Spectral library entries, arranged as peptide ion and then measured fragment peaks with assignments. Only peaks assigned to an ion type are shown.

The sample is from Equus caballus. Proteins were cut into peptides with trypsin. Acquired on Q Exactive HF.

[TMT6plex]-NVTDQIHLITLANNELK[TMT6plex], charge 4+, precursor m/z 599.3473
peak 110.072 / 49.8 imm. H
peak 186.087 / 2.4 AN internal
peak 187.144 / 2.8 IT-CO internal
peak 197.128 / 4.5 IT-H2O internal
peak 215.139 / 3.6 IT internal
peak 216.098 / 2.1 DQ-CO internal
peak 223.155 / 3.2 IH-CO internal
peak 229.093 / 3.3 NN internal
peak 230.170 / 30.6 tag ion
peak 244.093 / 4.0 DQ internal
peak 251.150 / 5.1 IH internal
peak 310.212 / 1.7 LIT-H2O internal
peak 328.223 / 1.4 LIT internal
peak 344.213 / 3.2 b1+
peak 358.135 / 1.4 NNE internal
peak 359.249 / 1.8 y1-NH3+
peak 364.234 / 1.8 IHL internal
peak 376.275 / 100.0 y1+
peak 443.281 / 3.8 b2+
peak 489.359 / 59.6 y2+
peak 519.282 / 62.3 b7++
peak 544.329 / 2.7 b3+
peak 575.824 / 39.2 b8++
peak 618.402 / 8.6 y3+
peak 632.366 / 17.5 b9++
peak 659.356 / 10.4 b4+
peak 673.884 / 43.4 b10-H2O++
peak 682.890 / 14.5 b10++
peak 715.417 / 2.3 y4-NH3+
peak 730.426 / 4.7 b11-H2O++
peak 730.929 / 4.9 b11-H2O++ isotope
peak 732.445 / 4.2 y4+
peak 739.432 / 4.3 b11++
peak 774.951 / 5.4 b12++
peak 787.414 / 17.8 b5+
peak 829.462 / 2.4 y5-NH3+
peak 831.972 / 2.1 b13++
peak 872.503 / 3.6 a6+
peak 900.498 / 33.2 b6+
peak 1037.557 / 4.8 b7+
peak 1150.640 / 1.6 b8+
P(correct): 0.99

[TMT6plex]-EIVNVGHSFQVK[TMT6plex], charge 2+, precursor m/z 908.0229
peak 110.072 / 17.4 imm. H
peak 167.093 / 3.0 GH-CO internal
peak 195.088 / 4.4 GH internal
peak 214.119 / 2.8 VN internal
peak 225.098 / 2.9 HS internal
peak 230.170 / 87.0 tag ion
peak 282.120 / 3.4 GHS internal
peak 327.202 / 2.4 IVN internal
peak 331.218 / 25.5 a1+
peak 359.213 / 100.0 b1+
peak 363.165 / 2.0 SFQ internal
peak 376.275 / 64.0 y1+
peak 444.302 / 26.3 a2+
peak 472.297 / 72.1 b2+
peak 475.344 / 32.6 y2+
peak 489.782 / 4.3 b7++
peak 500.225 / 2.7 HSFQ internal
peak 524.293 / 4.6 b8-H2O++
peak 533.298 / 7.1 b8++
peak 543.370 / 8.9 a3+
peak 571.365 / 46.7 b3+
peak 585.393 / 2.3 y3-H2O+
peak 586.375 / 6.6 y3-NH3+
peak 597.827 / 3.3 b9-H2O++
peak 603.402 / 22.9 y3+
peak 606.832 / 2.0 b9++
peak 622.851 / 2.3 y9++
peak 657.412 / 9.1 a4+
peak 670.861 / 5.3 b10++
peak 672.386 / 2.7 y10++
peak 685.408 / 78.6 b4+
peak 728.928 / 2.7 y11++
peak 750.471 / 24.1 y4+
peak 756.481 / 12.6 a5+
peak 784.476 / 35.5 b5+
peak 819.492 / 2.5 y5-H2O+
peak 837.503 / 41.1 y5+
peak 841.498 / 29.4 b6+
peak 899.025 / 7.1 precursor-H2O++
peak 899.521 / 15.4 precursor-NH3++
peak 950.561 / 10.3 a7+
peak 974.563 / 18.3 y6+
peak 978.556 / 16.5 b7+
peak 1013.573 / 2.2 y7-H2O+
peak 1031.583 / 45.7 y7+
peak 1037.593 / 3.2 a8+
peak 1047.579 / 3.0 b8-H2O+
peak 1065.589 / 9.1 b8+
peak 1130.652 / 13.9 y8+
peak 1194.647 / 2.8 b9-H2O+
peak 1212.658 / 4.4 b9+
peak 1227.672 / 4.1 y9-NH3+
peak 1244.695 / 19.0 y9+
peak 1312.721 / 2.5 a10+
peak 1340.717 / 10.7 b10+
peak 1343.764 / 12.7 y10+
peak 1439.784 / 5.5 b11+
peak 1440.787 / 6.2 b11+ isotope
peak 1456.848 / 6.2 y11+
P(correct): 0.99